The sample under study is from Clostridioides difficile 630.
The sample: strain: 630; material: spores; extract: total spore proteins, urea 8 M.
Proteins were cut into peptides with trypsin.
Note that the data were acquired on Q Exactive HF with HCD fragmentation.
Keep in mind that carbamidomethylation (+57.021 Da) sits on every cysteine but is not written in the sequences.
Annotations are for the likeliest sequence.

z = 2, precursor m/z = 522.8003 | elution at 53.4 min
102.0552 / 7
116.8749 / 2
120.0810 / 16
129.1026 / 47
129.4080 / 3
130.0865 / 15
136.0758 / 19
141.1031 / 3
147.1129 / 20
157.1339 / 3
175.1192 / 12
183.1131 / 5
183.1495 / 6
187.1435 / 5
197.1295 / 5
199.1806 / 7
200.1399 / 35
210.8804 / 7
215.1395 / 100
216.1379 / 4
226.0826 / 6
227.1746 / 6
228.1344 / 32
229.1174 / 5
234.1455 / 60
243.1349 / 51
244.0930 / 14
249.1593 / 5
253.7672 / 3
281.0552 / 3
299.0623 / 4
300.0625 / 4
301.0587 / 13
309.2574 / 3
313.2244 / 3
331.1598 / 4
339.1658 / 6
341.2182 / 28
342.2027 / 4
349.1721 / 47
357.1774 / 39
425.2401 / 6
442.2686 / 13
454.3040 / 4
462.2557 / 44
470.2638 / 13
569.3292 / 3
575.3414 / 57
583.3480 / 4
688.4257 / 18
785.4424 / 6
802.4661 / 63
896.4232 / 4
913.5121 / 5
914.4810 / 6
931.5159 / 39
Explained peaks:
y1 +K: 147.11
y2 +S: 234.15
y3 +D: 349.17
y4 +I: 462.26
y5 +L: 575.34
y6 +I: 688.43
y7 +N: 802.47
y8 +E: 931.52
b2 +IE: 243.13
b3 +N: 357.18
b4 +I: 470.26
b5 +L: 583.35
y1-H2O: 129.10
y1-NH3: 130.09
y2-H2O: 216.14
y3-H2O: 331.16
y7-NH3: 785.44
y8-NH3: 914.48
b3-H2O: 339.17
a2: 215.14
a4: 442.27
internal-IL-CO: 199.18
internal-NI-CO: 200.14
internal-EN-H2O: 226.08
internal-IL: 227.17
internal-NI: 228.13
internal-ID: 229.12
internal-EN: 244.09
internal-NIL: 341.22
internal-LID: 342.20
internal-NILI: 454.30
Imm-E: 102.06
Assignment: IENILIDSK
Probability correct: 50%
Could also be: IENILLDSK (prob. 50%)
Precursor neutral mass: 1043.586 Da